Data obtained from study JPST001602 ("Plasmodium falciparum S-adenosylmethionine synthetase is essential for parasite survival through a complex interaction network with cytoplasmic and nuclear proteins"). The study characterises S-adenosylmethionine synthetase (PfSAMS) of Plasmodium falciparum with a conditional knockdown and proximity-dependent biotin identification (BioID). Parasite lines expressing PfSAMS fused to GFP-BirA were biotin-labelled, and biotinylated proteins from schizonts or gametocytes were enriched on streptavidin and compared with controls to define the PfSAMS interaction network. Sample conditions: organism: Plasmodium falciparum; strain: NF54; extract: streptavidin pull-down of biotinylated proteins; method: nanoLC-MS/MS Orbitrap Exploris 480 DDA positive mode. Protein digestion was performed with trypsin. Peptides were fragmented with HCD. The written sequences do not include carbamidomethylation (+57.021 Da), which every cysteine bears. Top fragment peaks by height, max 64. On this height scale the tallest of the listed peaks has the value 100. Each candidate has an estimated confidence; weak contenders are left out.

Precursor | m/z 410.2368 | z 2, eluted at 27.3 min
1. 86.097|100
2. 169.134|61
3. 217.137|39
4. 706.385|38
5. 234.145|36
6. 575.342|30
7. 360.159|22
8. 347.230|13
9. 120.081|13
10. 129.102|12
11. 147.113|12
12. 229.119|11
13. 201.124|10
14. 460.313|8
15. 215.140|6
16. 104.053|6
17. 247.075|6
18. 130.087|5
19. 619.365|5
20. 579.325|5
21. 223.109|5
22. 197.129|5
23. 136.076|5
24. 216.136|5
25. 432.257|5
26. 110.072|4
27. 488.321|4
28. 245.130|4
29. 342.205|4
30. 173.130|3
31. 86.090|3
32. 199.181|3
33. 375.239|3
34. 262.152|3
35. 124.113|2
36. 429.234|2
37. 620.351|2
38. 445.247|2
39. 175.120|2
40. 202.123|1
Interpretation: LMDLISK
P(correct): 0.85
Also possible: LMDLLSK, probability 0.05; LMDILSK, probability 0.05
I/L variants: identical fragment masses.
Monoisotopic mass: 818.4572 Da | Cleavages seen: 6 of 6 | Observed mass: 818.459 Da | Order taken from the database: none
Marked peaks for the leading candidate: [(86.097, "immonium L/I"), (104.053, "immonium M"), (129.102, "y1-18"), (130.087, "y1-17"), (147.113, "y1"), (173.130, "int(IS-28)"), (201.124, "int(IS)"), (216.136, "y2-18"), (217.137, "a2"), (229.119, "int(DL)"), (234.145, "y2"), (245.130, "b2"), (247.075, "int(MD)"), (342.205, "int(DLI)"), (347.230, "y3"), (360.159, "b3"), (429.234, "int(DLIS)"), (460.313, "y4"), (575.342, "y5"), (706.385, "y6")]